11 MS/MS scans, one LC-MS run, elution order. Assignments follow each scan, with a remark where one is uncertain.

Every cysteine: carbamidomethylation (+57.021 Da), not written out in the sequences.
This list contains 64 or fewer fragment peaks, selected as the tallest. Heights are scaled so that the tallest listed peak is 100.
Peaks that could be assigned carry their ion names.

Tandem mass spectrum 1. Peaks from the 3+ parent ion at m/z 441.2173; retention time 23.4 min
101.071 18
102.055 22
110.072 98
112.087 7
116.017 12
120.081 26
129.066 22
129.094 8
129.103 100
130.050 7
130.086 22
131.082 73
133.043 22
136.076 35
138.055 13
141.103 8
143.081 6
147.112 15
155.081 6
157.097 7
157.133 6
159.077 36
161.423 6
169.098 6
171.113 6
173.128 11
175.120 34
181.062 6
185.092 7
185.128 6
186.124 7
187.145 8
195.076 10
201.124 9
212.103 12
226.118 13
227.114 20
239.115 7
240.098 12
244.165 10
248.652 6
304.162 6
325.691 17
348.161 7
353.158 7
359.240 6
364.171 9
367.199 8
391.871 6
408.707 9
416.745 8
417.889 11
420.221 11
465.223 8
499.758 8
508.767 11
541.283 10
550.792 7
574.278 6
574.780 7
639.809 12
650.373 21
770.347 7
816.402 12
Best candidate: no peptide assigned

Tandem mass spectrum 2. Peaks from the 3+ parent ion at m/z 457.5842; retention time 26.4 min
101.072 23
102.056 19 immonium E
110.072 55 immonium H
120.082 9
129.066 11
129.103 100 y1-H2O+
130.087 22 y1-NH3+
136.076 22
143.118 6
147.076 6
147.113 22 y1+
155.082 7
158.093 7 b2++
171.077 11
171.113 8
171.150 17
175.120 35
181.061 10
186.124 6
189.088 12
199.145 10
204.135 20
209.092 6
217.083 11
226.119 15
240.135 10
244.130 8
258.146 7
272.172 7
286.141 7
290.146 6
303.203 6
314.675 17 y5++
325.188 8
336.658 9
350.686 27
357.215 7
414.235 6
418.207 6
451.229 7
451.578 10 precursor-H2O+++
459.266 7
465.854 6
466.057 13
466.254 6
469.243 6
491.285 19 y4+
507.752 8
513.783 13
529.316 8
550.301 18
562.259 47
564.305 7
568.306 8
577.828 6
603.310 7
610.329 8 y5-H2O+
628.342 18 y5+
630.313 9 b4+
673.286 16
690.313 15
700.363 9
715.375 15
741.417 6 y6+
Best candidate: KWEWLHESKK
Confidence in the match: 65%
Further peaks fit a co-eluting peptide: EKVPGGLQGSQDR, 3+, precursor 457.57. Ions: y1+ 175.120, b2+ 258.146, y2+ 290.146, b3+ 357.215, y3+ 418.207, y5+ 562.259, b6+ 568.306, y6+ 690.313

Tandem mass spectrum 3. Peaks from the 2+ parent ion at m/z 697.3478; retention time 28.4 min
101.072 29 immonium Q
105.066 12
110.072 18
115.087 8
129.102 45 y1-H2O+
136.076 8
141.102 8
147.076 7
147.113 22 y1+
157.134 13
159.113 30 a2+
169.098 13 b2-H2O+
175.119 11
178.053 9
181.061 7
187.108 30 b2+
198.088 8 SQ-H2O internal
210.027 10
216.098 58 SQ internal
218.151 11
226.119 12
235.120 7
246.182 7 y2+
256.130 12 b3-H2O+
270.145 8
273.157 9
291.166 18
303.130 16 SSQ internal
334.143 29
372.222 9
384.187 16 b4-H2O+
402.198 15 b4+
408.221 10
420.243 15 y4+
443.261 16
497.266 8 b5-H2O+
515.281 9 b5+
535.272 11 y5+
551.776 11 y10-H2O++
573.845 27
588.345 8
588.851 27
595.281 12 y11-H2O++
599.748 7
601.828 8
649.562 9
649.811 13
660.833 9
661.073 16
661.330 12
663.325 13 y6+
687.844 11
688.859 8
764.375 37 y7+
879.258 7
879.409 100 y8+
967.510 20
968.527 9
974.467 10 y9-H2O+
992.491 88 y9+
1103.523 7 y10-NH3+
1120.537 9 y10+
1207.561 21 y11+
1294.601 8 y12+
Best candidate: VSSQIDTQDSSVK
Confidence in the match: 99%
Precursor error: +5.6 ppm

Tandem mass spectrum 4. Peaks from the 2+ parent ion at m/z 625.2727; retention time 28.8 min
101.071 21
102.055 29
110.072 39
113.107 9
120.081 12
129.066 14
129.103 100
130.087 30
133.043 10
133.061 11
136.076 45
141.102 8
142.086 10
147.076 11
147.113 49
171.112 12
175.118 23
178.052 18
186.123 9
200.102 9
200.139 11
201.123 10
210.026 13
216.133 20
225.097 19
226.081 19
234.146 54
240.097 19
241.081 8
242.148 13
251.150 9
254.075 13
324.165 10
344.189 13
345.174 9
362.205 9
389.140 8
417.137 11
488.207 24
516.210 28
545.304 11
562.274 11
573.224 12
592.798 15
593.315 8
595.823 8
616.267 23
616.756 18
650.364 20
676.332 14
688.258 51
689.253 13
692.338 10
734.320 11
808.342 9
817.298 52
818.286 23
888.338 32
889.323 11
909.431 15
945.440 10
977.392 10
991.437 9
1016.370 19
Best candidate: no peptide assigned

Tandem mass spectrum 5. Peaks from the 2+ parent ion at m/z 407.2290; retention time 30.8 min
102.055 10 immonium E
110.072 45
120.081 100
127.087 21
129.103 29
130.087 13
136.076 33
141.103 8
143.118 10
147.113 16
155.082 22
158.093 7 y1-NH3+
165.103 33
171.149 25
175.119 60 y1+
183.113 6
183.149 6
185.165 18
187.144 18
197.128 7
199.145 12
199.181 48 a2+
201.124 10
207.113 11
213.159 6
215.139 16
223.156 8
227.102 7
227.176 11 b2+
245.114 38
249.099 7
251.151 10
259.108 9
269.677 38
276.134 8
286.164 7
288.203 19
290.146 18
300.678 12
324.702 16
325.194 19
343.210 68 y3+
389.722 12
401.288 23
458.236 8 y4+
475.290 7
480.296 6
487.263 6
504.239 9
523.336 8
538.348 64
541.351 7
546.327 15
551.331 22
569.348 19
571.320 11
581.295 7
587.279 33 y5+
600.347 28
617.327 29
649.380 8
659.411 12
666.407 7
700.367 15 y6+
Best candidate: LLEDPAR
Confidence in the match: 80%

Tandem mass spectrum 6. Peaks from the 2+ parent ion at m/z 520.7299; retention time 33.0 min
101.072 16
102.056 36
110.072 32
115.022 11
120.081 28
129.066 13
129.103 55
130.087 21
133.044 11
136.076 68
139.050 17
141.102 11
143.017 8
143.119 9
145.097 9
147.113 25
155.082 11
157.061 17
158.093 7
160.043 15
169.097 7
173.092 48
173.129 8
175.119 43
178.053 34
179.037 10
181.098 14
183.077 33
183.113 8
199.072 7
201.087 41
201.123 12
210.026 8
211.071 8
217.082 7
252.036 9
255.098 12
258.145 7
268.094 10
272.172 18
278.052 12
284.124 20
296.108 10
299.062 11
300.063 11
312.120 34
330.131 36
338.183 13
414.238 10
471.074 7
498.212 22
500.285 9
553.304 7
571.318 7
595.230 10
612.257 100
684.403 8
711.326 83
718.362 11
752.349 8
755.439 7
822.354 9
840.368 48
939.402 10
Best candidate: unidentified

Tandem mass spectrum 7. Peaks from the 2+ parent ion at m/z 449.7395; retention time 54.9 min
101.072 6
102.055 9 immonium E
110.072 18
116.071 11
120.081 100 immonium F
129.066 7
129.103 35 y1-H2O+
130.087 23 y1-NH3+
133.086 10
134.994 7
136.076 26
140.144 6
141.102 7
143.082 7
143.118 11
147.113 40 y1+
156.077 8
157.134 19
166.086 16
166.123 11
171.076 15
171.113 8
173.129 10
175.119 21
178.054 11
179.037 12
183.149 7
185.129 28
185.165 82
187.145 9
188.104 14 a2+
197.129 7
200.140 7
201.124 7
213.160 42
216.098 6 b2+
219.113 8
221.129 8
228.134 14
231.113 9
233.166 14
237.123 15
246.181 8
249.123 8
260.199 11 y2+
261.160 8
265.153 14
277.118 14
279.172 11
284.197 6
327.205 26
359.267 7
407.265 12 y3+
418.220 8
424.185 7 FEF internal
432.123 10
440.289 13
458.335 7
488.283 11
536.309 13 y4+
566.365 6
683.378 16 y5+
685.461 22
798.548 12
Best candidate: NTFEFLK
Confidence in the match: 98%
Precursor error: +5.4 ppm

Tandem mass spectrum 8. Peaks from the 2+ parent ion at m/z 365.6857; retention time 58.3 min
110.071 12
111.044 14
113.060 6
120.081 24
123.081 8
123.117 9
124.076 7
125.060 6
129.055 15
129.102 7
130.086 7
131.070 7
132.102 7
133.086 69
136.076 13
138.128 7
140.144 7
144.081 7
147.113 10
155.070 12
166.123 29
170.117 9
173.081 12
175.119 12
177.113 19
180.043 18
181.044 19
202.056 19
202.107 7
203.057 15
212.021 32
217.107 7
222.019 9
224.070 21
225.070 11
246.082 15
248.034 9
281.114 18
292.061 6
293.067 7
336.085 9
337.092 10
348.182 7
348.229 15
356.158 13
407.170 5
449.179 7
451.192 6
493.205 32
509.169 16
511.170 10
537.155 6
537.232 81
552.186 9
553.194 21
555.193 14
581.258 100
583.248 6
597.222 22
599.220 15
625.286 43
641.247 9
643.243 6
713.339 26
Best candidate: unidentified

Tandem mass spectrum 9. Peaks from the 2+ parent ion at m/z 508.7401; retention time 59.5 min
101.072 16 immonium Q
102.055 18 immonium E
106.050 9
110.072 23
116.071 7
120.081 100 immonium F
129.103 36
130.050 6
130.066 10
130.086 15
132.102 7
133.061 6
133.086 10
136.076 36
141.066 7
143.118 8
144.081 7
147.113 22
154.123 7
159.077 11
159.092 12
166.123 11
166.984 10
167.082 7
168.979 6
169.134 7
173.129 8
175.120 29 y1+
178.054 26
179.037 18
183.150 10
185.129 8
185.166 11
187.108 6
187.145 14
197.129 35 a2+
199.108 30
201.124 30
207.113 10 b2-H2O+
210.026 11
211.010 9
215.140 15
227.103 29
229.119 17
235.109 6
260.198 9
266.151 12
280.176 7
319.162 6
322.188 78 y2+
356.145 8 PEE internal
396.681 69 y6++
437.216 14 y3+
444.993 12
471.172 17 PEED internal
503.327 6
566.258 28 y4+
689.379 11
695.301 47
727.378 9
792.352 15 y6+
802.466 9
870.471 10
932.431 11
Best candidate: (-17.03)-QLPEEDFR
Confidence in the match: 99%
Precursor error: +4.5 ppm

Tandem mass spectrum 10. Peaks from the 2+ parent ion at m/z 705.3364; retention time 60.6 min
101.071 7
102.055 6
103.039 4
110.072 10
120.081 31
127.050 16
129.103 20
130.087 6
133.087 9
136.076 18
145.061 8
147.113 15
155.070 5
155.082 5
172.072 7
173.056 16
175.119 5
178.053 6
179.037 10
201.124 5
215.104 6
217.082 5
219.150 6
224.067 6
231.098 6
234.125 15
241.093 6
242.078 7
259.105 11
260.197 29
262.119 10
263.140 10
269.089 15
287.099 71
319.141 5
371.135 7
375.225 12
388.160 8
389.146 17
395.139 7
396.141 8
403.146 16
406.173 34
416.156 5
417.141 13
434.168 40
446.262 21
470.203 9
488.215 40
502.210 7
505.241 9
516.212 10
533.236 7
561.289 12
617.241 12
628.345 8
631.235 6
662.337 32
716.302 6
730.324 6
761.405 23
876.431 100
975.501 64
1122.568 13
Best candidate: unassigned

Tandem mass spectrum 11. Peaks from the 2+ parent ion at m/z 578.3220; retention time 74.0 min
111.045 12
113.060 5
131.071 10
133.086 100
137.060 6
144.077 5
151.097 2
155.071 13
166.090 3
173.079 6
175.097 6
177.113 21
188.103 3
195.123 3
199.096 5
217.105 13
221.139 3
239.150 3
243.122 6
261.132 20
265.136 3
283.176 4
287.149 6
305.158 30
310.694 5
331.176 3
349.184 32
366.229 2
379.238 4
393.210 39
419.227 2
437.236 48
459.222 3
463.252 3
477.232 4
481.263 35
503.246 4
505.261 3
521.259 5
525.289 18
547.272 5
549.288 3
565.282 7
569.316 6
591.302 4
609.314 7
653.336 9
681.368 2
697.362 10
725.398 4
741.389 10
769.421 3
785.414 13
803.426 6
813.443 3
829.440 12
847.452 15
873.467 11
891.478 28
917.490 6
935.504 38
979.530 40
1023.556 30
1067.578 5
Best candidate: no reliable match

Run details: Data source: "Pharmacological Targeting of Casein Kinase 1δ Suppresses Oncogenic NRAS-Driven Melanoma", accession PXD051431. The sample material stems from Homo sapiens. The sample: strain: SK-MEL-103; material: cells; treatment: bait: empty vector (FLAG-S); extract: tandem affinity purification (anti-FLAG then S-protein). Proteins were proteolysed with trypsin. The fragmentation method was HCD, and the measurements were made on Q Exactive.